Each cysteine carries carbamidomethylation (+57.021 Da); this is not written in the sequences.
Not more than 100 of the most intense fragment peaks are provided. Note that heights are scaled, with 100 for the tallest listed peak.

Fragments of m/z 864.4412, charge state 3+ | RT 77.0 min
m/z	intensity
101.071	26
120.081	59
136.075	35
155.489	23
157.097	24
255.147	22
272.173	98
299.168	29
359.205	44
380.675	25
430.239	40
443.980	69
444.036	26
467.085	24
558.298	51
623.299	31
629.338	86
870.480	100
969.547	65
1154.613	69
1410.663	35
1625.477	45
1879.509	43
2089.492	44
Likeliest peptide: TMMM(+15.99)AAIESATGIINAVQIAQASPR (doubtful); TMM(+15.99)MAAIESATGIINAVQIAQASPR (doubtful); TM(+15.99)MMAAIESATGIINAVQIAQASPR (doubtful)
Protein: Citrate lyase subunit beta (citE, A0A0B7GXI8)
Fragment annotation for the first candidate: imm. Q at 101.071; y2-NH3 at 255.147; y2 at 272.173; y3 at 359.205; y4 at 430.239; y5 at 558.298; y6 at 629.338; y8 at 870.480; y9 at 969.547; y11 at 1154.613

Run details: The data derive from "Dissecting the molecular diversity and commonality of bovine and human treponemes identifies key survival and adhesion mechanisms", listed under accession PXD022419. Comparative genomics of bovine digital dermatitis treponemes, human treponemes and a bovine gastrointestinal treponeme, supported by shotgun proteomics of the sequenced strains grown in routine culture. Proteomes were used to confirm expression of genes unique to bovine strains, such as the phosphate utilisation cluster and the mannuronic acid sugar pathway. Conditions of this sample: material: cell pellet. Peptides were produced with trypsin as the protease. For these measurements the instrument was Q Exactive.